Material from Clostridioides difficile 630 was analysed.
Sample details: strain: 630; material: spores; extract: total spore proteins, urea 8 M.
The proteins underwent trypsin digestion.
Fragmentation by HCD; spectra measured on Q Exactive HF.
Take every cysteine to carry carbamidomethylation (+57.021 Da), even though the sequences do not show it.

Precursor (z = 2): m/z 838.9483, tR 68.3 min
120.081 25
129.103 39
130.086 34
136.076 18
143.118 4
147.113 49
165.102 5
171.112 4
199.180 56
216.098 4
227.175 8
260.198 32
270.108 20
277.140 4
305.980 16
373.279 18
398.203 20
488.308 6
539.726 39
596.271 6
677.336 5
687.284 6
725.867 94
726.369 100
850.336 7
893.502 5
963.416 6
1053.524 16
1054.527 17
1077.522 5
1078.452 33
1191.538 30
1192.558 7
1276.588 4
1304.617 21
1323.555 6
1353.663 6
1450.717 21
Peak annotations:
129.103,y1-H2O
130.086,y1-NH3
136.076,immonium Y
147.113,y1
199.180,a2
227.175,b2
260.198,y2
270.108,internal PGD
373.279,y3
398.203,internal PGDK
488.308,y4
677.336,y11^2
725.867,y12^2
726.369,y12^2 isotope
893.502,y7
1053.524,y8
1054.527,y8 isotope
1304.617,b11
1353.663,y11
1450.717,y12
Match: LLPGDKCEYIDIIK, 0.99
Chemical formula: C76H125N17O23S
Calculated monoisotopic mass: 1675.8855 Da
Cleavages seen: 8 of 13
Source protein: Uncharacterized protein (CD630_03100, Q18D55)
Residues: 98-111
Measured neutral mass: 1675.882 Da
Residues the ladder does not order: G4-K6, E8-I10